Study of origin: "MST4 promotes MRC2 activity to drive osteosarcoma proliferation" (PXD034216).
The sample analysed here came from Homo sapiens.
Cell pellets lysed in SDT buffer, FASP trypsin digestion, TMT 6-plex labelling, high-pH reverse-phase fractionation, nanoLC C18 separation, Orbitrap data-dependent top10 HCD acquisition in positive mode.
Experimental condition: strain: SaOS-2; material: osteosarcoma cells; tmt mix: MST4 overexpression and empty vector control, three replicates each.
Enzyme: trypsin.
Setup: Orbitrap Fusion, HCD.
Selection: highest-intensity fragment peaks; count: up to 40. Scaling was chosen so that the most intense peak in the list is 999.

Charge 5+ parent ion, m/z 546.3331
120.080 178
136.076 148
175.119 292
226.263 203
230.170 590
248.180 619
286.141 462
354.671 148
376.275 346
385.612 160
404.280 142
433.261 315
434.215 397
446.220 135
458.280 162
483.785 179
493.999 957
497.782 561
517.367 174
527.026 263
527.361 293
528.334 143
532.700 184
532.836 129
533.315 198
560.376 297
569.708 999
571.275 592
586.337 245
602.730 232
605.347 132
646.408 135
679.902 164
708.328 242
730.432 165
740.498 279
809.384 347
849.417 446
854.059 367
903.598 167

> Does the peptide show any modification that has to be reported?
Yep: a TMT 6/10/11-plex tag on the N-terminus, a TMT 6/10/11-plex tag on K2 and a TMT 6/10/11-plex tag on K4.

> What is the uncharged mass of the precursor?
2726.629 Da = 5 × (m/z − 1.00728).

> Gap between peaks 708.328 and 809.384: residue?
Taking the difference yields 101.056, in agreement with threonine (T), residue mass 101.048.

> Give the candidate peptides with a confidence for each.
1. (tmt)-LK(tmt)PK(tmt)PIDVQVITHHMQR, 0.99

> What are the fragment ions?
175.119 = y(1); 434.215 = y(3); 571.275 = y(4); 286.141 = y(4)^2+; 708.328 = y(5); 354.671 = y(5)^2+; 809.384 = y(6); 385.612 = b(4)^3+; 740.498 = b(7)^2+; 493.999 = b(7)^3+; 527.026 = b(8)^3+; 854.059 = b(9)^2+; 569.708 = b(9)^3+; 903.598 = b(10)^2+; 602.730 = b(10)^3+; 230.170 = intact tag; 527.361 = b(8)^3+ M+1